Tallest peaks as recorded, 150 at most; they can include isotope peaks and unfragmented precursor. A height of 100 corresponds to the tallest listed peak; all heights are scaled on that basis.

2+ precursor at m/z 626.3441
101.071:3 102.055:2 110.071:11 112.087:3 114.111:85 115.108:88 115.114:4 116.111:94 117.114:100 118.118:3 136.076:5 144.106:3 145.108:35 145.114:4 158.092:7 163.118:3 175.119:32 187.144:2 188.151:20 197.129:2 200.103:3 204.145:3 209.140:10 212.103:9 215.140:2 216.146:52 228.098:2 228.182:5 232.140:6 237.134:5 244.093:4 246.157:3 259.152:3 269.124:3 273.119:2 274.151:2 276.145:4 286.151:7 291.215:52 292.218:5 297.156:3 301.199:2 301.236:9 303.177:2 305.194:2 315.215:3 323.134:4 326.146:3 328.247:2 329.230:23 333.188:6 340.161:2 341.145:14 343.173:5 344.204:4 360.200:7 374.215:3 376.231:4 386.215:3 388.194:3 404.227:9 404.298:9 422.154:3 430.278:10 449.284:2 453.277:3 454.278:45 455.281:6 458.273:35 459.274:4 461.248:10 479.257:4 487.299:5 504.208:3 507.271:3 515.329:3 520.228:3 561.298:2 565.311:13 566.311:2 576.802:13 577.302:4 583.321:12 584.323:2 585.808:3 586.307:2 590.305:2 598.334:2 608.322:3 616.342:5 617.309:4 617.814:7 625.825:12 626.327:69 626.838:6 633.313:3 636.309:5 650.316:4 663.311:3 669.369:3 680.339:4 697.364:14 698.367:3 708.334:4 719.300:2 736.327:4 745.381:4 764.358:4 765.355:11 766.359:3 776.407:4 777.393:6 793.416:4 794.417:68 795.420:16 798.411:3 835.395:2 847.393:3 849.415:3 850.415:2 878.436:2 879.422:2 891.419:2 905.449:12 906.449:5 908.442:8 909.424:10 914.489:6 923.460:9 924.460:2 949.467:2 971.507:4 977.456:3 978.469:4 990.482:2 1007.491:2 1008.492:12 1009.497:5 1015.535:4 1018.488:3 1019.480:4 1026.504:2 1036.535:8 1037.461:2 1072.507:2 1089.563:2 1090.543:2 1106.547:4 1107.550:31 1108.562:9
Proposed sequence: (+144.10)-AIEPNEYK(+144.10)
ID confidence: firm, 99%
Modifications: an iTRAQ 4-plex tag on the N-terminus and an iTRAQ 4-plex tag on K8
Molecular formula: C51[13C]6H90N12[15N]2O17
Monoisotopic mass: 1250.6750 Da
Precursor error: -1.1 ppm
Intensity explained: 61%
Cleavages seen: 7 of 7
Taxon: Mus musculus
Observed mass: 1250.674 Da
Ion assignments:
291.215 → y1
454.278 → y2
583.321 → y3
697.364 → y4
794.417 → y5
923.460 → y6
1036.535 → y7
216.146 → b1
329.230 → b2
458.273 → b3
669.369 → b5
798.411 → b6
565.311 → y3-H2O
680.339 → y4-NH3
776.407 → y5-H2O
777.393 → y5-NH3
905.449 → y6-H2O
188.151 → a1
301.236 → a2
430.278 → a3
212.103 → int(PN)
244.093 → int(NE)
323.134 → int(EPN-H2O)
341.145 → int(EPN)
504.208 → int(PNEY)
102.055 → E immonium
136.076 → Y immonium
145.108 → tag ion
114.111 → reporter ion
115.108 → reporter ion
115.114 → reporter ion
116.111 → reporter ion
117.114 → reporter ion
118.118 → reporter ion iso1
292.218 → y1 iso1
455.281 → y2 iso1
459.274 → b3 iso1
566.311 → y3-H2O iso1
584.323 → y3 iso1
698.367 → y4 iso1
795.420 → y5 iso1
906.449 → y6-H2O iso1
924.460 → y6 iso1

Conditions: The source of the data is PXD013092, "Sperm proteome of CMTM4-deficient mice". Sample source (organism): Mus musculus. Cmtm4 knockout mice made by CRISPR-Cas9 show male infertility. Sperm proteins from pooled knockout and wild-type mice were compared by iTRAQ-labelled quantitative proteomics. Experimental condition: material: sperm; itraq mix: Cmtm4 knockout and wild type. Digest: trypsin. Instrument of acquisition: Q Exactive.